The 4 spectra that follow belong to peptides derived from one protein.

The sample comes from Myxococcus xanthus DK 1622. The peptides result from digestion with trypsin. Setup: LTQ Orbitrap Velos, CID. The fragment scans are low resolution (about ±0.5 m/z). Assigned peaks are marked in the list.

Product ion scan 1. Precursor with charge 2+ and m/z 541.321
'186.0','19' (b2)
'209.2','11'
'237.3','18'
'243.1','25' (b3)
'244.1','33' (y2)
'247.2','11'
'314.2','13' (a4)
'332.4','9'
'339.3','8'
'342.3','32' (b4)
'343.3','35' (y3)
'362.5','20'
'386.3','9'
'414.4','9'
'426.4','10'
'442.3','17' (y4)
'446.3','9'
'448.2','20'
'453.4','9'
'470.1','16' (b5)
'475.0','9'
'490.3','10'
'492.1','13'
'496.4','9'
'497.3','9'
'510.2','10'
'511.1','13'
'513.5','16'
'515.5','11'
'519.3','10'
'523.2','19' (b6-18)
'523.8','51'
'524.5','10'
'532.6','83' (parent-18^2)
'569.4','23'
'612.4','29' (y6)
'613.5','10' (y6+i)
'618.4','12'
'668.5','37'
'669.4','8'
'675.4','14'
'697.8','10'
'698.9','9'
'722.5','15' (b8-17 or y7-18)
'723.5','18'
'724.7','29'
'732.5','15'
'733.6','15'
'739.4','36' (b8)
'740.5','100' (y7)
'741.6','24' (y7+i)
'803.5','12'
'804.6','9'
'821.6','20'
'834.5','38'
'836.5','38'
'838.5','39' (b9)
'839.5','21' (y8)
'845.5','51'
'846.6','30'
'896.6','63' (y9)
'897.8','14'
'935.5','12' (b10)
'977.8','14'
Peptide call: NAGVQAVVVPK
Confidence: 98%
Close rivals: none

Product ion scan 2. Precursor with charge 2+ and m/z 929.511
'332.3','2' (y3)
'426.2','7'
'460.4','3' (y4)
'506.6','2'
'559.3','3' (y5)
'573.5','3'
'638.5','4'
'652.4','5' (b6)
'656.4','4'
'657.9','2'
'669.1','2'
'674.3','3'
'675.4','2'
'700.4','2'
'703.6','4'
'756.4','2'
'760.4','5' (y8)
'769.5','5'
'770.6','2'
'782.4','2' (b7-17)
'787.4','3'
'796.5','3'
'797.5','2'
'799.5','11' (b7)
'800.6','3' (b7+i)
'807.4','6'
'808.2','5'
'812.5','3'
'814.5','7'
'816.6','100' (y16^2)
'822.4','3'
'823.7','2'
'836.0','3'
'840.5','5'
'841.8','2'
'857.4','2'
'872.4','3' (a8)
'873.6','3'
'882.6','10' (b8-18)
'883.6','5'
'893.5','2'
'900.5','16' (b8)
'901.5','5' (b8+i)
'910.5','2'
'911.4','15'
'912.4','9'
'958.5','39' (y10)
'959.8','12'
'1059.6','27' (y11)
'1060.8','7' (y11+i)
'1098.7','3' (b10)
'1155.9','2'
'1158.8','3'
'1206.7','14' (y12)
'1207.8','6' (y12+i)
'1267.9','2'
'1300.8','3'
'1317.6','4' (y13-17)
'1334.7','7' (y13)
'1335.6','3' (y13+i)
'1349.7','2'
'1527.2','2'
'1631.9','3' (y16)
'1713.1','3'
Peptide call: ILPSLQFTPTGGSVQGQK
Confidence: 99%
Close rivals: none

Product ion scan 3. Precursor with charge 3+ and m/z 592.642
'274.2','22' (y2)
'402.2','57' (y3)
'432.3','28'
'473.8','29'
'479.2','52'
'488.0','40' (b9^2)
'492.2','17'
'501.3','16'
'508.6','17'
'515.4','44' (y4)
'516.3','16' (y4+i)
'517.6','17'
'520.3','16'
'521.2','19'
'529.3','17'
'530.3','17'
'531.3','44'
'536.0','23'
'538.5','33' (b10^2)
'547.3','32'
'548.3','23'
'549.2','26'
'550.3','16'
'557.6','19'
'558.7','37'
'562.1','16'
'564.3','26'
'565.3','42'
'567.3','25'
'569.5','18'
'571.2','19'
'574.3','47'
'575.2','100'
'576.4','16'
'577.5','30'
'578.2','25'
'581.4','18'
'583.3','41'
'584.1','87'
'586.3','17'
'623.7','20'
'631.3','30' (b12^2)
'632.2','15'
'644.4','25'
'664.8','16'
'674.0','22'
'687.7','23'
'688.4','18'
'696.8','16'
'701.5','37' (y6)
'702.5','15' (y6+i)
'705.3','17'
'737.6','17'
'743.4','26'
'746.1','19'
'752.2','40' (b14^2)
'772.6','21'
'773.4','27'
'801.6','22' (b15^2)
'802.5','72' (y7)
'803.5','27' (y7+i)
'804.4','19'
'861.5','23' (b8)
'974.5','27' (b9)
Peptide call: FHLGGEYGITDALQVR
Confidence: 99%
Close rivals: none

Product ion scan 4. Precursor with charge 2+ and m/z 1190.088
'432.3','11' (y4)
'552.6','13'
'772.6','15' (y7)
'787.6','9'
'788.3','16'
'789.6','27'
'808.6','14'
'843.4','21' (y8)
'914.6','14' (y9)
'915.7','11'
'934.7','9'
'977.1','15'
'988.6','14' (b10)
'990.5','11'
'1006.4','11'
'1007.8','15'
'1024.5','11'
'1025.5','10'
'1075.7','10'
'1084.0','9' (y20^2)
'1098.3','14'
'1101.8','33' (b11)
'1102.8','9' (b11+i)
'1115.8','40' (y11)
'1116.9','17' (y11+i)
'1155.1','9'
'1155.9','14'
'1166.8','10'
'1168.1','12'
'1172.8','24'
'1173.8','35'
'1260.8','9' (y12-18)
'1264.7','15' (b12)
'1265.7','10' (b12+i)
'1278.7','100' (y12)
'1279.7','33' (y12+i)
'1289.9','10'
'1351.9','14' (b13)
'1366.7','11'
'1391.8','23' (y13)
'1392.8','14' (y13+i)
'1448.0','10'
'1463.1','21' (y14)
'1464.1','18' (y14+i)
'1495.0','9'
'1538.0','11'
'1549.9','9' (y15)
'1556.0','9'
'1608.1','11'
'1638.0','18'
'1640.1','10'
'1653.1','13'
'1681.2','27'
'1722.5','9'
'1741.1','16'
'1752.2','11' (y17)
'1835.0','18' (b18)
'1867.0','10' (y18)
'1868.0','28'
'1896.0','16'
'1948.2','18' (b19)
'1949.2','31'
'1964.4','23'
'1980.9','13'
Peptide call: AAAWLDDSSAIYSNAANILGVEK
Confidence: 99%
Close rivals: none

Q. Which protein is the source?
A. Outer membrane protein P1 (MXAN_7040, Q1CWS0).

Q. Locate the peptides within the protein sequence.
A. AAAWLDDSSAIYSNAANILGVEK (37-59), ILPSLQFTPTGGSVQGQK (69-86), NAGVQAVVVPK (193-203), FHLGGEYGITDALQVR (304-319).

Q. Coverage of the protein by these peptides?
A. A total of 68 of 397 residues (17%).